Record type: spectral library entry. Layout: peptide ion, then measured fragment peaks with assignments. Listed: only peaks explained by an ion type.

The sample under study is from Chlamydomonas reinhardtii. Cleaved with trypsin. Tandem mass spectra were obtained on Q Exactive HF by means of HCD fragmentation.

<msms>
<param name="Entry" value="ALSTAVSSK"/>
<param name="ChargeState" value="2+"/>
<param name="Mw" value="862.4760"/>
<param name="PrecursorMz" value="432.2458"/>
<mz_array>157.134 679.362 321.177 185.128 129.102 147.113 491.282 242.113 260.124 420.244 234.145 592.331 173.128 130.086 143.118 661.354 359.192 171.077 201.123 216.134 272.160 171.113 189.087 187.108 161.092 183.113 173.093</mz_array>
<intensity_array>10000 4460 2654 2344 1443 1384 1222 1155 1138 1115 1019 975 796 679 479 410 396 378 370 353 335 334 266 242 231 207 203</intensity_array>
<assignment>"a2" "y7" "y3" "b2" "y1-H2O" "y1" "y5" "int(STA-H2O)" "int(STA)" "y4" "y2" "y6" "int(LS-CO)" "y1-NH3" "int(AV-CO)" "y7-H2O" "int(STAV)" "int(ST-H2O)" "int(LS)" "y2-H2O" "b3" "int(AV)" "int(ST)" "int(VS)" "int(ST-CO)" "int(LS-H2O)" "int(TA)"</assignment>
</msms>
P(correct): 0.99

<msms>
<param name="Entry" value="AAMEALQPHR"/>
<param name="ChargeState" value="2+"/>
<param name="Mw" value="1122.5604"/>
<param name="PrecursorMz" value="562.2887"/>
<mz_array>409.231 104.053 721.410 175.119 650.372 850.454 261.090 537.290 332.128 110.072 115.087 143.082 981.493 392.204 233.095 274.121 403.161 520.266 175.091 203.085 235.119 101.071 474.202 519.277 832.436 312.177</mz_array>
<intensity_array>10000 8623 6589 6149 4848 4786 3485 3239 3200 3130 3069 2775 2186 1984 1483 1431 1261 1255 1013 980 955 939 796 760 752 693</intensity_array>
<assignment>"y3" "imm(M)" "y6" "y1" "y5" "y7" "int(ME)" "y4" "int(AME)" "imm(H)" "a2" "b2" "y8" "y3-NH3" "int(ME-CO)" "b3" "b4" "y4-NH3" "int(AM-CO)" "int(AM)" "int(PH)" "imm(Q)" "b5" "y4-H2O" "y7-H2O" "y2"</assignment>
</msms>
P(correct): 0.99